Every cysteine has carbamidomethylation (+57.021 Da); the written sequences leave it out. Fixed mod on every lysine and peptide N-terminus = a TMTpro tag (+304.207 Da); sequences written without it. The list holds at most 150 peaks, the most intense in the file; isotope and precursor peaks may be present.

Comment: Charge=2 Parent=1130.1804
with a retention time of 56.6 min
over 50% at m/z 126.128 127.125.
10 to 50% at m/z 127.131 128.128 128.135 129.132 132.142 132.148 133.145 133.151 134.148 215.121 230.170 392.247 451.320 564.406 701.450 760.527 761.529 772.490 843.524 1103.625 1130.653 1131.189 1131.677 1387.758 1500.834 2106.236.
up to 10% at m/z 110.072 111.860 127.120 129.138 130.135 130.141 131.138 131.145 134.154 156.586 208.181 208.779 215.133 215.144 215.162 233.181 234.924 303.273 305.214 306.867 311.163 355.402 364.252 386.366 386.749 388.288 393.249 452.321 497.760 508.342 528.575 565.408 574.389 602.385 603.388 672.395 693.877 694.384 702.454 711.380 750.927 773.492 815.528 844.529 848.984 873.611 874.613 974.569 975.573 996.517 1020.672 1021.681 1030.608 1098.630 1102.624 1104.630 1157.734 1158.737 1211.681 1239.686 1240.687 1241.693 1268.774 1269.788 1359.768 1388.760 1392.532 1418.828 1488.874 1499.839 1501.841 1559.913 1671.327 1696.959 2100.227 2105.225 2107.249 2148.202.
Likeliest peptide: SPLVAAMQHFLPVLK
Confidence in the match: 0.99
Runners-up: none found
Modified residues: only the fixed ones; Theoretical neutral mass: 2258.3470 Da; Precursor error: -0.3 ppm; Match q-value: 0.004; Measured neutral mass: 2258.346 Da; Residues the ladder does not order: P2-L3, P12-V13
Fragment ions:
immonium H: 110.072
reporter ion: 126.128
reporter ion: 127.120
reporter ion: 127.125
reporter ion: 127.131
reporter ion: 128.128
reporter ion: 128.135
reporter ion: 129.132
reporter ion: 129.138
reporter ion: 130.135
reporter ion: 130.141
reporter ion: 131.138
reporter ion: 131.145
reporter ion: 132.142
reporter ion: 132.148
reporter ion: 133.145
reporter ion: 133.151
reporter ion: 134.148
reporter ion: 134.154
tag ion: 305.214
a(1): 364.252
b(1): 392.247
b(1) 13C: 393.249
y(1): 451.320
y(1) 13C: 452.321
y(2): 564.406
y(2) 13C: 565.408
a(3): 574.389
b(3): 602.385
b(3) 13C: 603.388
b(10)^2: 693.877
b(10)^2 13C: 694.384
b(4): 701.450
b(4) 13C: 702.454
y(4): 760.527
y(4) 13C: 761.529
b(5): 772.490
b(5) 13C: 773.492
a(6): 815.528
b(6): 843.524
b(6) 13C: 844.529
y(5): 873.611
y(5) 13C: 874.613
b(7): 974.569
b(7) 13C: 975.573
y(6): 1020.672
y(6) 13C: 1021.681
b(8): 1102.624
b(8) 13C: 1103.625
b(8) 13C2: 1104.630
y(7): 1157.734
y(7) 13C: 1158.737
b(9): 1239.686
b(9) 13C: 1240.687
b(9) 13C2: 1241.693
y(8)-NH3: 1268.774
y(8)-NH3 13C: 1269.788
b(11): 1499.839

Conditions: Species of origin: Homo sapiens. Sample details: material: cells; health: childhood B cell precursor acute lymphoblastic leukemia; extract: soluble protein after heat treatment; fraction: 57. For digestion, trypsin was used. Precursors were fragmented using HCD; instrument: Q Exactive HF.